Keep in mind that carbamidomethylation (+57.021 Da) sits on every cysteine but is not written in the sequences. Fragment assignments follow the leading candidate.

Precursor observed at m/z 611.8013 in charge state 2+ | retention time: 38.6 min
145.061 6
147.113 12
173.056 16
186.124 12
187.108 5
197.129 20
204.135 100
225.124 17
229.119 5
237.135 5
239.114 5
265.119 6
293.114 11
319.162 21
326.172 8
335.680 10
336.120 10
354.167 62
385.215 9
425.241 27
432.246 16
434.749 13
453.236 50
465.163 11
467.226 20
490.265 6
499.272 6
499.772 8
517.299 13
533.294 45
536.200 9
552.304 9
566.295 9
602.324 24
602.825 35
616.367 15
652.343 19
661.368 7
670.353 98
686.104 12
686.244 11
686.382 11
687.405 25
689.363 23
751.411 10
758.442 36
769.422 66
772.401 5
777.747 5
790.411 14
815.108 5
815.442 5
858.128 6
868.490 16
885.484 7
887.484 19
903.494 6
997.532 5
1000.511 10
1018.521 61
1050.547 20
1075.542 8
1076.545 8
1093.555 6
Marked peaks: 147.113: y1 +K, 517.299: y4 +EQL, 616.367: y5 +V, 687.405: y6 +A, 758.442: y7 +A, 887.484: y8 +E, 1050.547: y9 +Y, 173.056: b1 +[+43.0058]-E, 336.120: b2 +Y, 465.163: b3 +E, 536.200: b4 +A, 145.061: a1
Assignment: [+43.0058]-EYEAAVEQLK
Confidence: 90%
Other candidates: nothing close
Calculated monoisotopic mass: 1221.5877 Da; Error: +0.3 ppm; Matched intensity: 16%; Precursor neutral mass: 1221.588 Da; Order not shown by the fragments: E7-L9

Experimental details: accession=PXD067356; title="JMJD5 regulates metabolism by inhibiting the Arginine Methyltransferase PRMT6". The study covers Homo sapiens and Mus musculus. Recorded for this sample: genotype: JMJD5 wild type. For digestion, trypsin was used. Instrument used: Orbitrap Fusion Lumos. Fragmentation used: HCD.